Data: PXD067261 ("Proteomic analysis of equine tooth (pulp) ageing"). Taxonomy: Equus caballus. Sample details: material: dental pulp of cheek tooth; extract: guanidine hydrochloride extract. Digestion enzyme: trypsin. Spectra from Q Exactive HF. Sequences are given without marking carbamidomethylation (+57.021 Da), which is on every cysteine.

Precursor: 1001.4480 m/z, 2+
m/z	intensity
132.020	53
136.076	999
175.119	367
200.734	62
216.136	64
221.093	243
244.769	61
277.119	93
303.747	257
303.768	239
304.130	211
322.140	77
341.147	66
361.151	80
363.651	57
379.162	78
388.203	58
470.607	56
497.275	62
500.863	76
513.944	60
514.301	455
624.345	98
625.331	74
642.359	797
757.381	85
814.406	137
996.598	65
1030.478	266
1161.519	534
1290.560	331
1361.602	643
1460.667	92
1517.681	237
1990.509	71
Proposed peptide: YGYTGVAEMSEGDQPLER, probability 90%; YGTYGVAEMSEGDQPLER, probability 5%
Backbone bonds with an ion: 12 of 17
Observed mass: 2000.881 Da
Ions assigned under the best match:
136.076  immonium Y
642.359  y5
1361.602  y12
1161.519  y10
514.301  y4
175.119  y1
1290.560  y11
1030.478  y9
221.093  b2
1517.681  y14
304.130  GYT-H2O internal
814.406  y7
624.345  y5-H2O
1460.667  y13
757.381  y6
379.162  GYTG internal
322.140  GYT internal
625.331  y5-NH3
341.147  DQP internal
497.275  y4-NH3